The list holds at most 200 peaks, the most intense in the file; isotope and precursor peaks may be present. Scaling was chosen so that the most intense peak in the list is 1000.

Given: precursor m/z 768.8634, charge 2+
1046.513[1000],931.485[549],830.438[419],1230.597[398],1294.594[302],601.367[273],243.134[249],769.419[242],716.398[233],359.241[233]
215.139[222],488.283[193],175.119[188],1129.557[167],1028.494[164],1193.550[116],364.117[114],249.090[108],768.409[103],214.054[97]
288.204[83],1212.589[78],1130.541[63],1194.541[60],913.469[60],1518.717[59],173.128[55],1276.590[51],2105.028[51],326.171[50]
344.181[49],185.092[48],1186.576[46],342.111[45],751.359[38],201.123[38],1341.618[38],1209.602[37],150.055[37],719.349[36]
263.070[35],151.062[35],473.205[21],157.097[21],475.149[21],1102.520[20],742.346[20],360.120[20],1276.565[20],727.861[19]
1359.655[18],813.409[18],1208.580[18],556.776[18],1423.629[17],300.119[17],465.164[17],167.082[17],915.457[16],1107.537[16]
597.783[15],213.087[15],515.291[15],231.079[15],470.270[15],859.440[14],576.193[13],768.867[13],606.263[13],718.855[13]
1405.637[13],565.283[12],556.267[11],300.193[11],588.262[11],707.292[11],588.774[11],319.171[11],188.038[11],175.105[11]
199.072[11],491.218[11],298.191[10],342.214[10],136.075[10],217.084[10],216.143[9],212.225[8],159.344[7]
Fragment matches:
175.119,y_1
288.204,y_2
359.241,y_3
488.283,y_4
601.367,y_5
716.398,y_6
830.438,y_7
931.485,y_8
1046.513,y_9
1193.550,y_10
1294.594,y_11
1423.629,y_12
243.134,b_2
344.181,b_3
491.218,b_4
707.292,b_6
342.214,y_3-NH3
470.270,y_4-H2O
813.409,y_7-NH3
913.469,y_8-H2O
1028.494,y_9-H2O
1129.557,y_10-CH4SO
1230.597,y_11-CH4SO
1276.590,y_11-H2O
1405.637,y_12-H2O
326.171,b_3-H2O
473.205,b_4-H2O
215.139,a_2
768.867,p(2+)
199.072,int DT-H2O
217.084,int DT
231.079,int TM(ox)-H2O
249.090,int TM(ox)
263.070,int M(ox)D
364.117,int TM(ox)D
465.164,int TM(ox)DT
216.143,a_2 isotope
Ranked matches:
* LETM(ox)DTNDLEAIR | 99%
Mass error: -1.0 ppm | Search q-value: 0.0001 | Order not shown by the fragments: none

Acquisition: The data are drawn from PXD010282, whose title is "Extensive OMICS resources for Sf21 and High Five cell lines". Organisms in this study: Spodoptera frugiperda and Trichoplusia ni. Experimental condition: strain: High Five; material: cells; extract: tryptic peptides, high pH reversed-phase prefractionated; method: MaxQuant Andromeda peak list, HCD FTMS. Enzymatic digestion was performed using trypsin. The software merged each recognised isotope cluster into one peak at charge 1.